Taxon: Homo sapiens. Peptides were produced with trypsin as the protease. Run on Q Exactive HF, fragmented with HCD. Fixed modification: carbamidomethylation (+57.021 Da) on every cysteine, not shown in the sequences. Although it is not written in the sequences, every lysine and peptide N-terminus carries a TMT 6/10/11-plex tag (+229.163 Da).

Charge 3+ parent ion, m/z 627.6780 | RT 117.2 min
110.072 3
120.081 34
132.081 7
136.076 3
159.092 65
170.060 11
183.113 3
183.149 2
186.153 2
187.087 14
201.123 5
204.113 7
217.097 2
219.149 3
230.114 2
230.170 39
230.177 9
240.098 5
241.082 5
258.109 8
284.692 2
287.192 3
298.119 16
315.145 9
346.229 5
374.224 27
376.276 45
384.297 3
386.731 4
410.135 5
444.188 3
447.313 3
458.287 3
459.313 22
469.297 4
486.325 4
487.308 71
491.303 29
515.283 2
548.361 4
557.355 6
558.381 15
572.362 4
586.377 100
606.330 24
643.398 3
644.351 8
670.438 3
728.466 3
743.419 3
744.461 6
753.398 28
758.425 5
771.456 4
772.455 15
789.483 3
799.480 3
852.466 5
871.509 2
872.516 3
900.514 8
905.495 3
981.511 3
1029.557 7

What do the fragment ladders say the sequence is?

Neutral precursor mass: 1880.012 Da, from m/z 627.6780 at charge 3+.

y series, C-terminal residue first, counted from water plus a proton (19.018):
y1 376.276: +357.258 = K(+229.16)
y2 491.303: +115.027 = D
y3 606.330: +115.027 = D
y4 753.398: +147.068 = F
y5 852.466: +99.068 = V
y6 981.511: +129.045 = E
Difference between MH+ and the last y ion: 899.51 = an unread stretch

b ladder from the N-terminus, baseline proton = 1.007:
b1 287.192: +286.185 = G with the terminal +229.16
b2 374.224: +87.032 = S
b3 487.308: +113.084 = L/I
b4 586.377: +99.069 = V
b5 772.455: +186.078 = W
b6 900.514: +128.059 = Q
b7 1029.557: +129.043 = E

Match = GSIVWQEVFDDK, mass (calc.) = 1880.009 Da. The masses do not tell L from I, so that choice is not read from the ladders.

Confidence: 99%
Peak annotations: 120.081 -> imm F, 159.092 -> imm W, 183.113 -> SI-18 internal, 201.123 -> SI internal, 230.114 -> QE-28 internal, 230.170 -> whole tag, 240.098 -> QE-18 internal, 258.109 -> QE internal, 287.192 -> b(1), 315.145 -> WQ internal, 346.229 -> a(2), 374.224 -> b(2), 376.276 -> y(1), 444.188 -> WQE internal, 459.313 -> a(3), 469.297 -> b(3)-18, 487.308 -> b(3), 491.303 -> y(2), 558.381 -> a(4), 586.377 -> b(4), 606.330 -> y(3), 744.461 -> a(5), 753.398 -> y(4), 772.455 -> b(5), 852.466 -> y(5), 872.516 -> a(6), 900.514 -> b(6), 981.511 -> y(6), 1029.557 -> b(7)